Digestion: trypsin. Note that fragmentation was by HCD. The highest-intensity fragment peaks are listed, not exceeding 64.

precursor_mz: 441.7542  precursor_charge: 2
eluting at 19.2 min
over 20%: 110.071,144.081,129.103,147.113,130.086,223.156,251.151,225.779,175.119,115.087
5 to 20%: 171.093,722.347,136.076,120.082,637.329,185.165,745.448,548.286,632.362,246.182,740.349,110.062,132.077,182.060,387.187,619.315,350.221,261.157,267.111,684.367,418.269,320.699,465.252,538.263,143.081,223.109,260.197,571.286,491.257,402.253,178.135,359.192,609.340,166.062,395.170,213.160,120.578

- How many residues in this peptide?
  Peptide length = 8 residues.

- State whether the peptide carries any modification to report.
  No, none.

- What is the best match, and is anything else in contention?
  HLVDTAVK [high]

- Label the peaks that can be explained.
    110.07 imm H
  129.10 y1-H2O+
  130.09 y1-NH3+
  147.11 y1+
  185.17 int(LV-CO)
  213.16 int(LV)
  223.16 a2+
  246.18 y2+
  251.15 b2+
  350.22 b3+
  387.19 int(VDTA)
  418.27 y4+
  465.25 b4+
  548.29 b5-H2O+
  609.34 a6+
  619.32 b6-H2O+
  632.36 y6+
  637.33 b6+
  745.45 y7+

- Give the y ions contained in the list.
  y1, y2, y4, y6 and y7.